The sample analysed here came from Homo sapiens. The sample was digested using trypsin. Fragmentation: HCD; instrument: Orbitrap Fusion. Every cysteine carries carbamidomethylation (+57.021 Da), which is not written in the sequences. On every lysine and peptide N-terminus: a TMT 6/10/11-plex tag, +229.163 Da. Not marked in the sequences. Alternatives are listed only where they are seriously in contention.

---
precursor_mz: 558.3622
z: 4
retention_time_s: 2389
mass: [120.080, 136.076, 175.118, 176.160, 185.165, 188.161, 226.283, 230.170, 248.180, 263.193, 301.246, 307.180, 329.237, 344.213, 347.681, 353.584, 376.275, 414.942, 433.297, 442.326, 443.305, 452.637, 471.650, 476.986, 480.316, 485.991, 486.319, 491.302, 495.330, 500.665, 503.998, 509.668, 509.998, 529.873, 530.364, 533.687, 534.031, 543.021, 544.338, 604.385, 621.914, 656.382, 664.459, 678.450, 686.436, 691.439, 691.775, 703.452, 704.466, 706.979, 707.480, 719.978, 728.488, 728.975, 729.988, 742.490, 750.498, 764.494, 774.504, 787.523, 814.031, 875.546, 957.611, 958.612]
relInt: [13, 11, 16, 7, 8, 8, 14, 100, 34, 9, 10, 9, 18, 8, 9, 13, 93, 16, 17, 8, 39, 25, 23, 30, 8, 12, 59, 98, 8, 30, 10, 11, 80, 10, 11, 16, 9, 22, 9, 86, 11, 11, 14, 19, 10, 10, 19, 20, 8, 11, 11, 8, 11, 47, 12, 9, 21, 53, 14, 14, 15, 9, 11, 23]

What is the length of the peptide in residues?
It has 12 residues.

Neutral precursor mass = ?
A neutral mass of 2229.420 Da follows from (m/z − 1.00728) × 4.

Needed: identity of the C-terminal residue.
Lysine (K)

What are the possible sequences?
NKKPSLTAVIDK (firm, 99%)

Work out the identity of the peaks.
230.170  intact tag
344.213  b1
353.584  b3^3
376.275  y1
414.942  b5^3
452.637  b6^3
486.319  b7^3
491.302  y2
509.998  b8^3
529.873  b3^2
543.021  b9^3
604.385  y3
621.914  b5^2
678.450  b6^2
686.436  y4-NH3
703.452  y4
719.978  b7-H2O^2
728.975  b7^2
764.494  b8^2
814.031  b9^2
875.546  y6

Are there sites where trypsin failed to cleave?
No cut occurred after K2, so the count is 1.

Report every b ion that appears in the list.
b1, b3, b5, b6, b7, b8 and b9.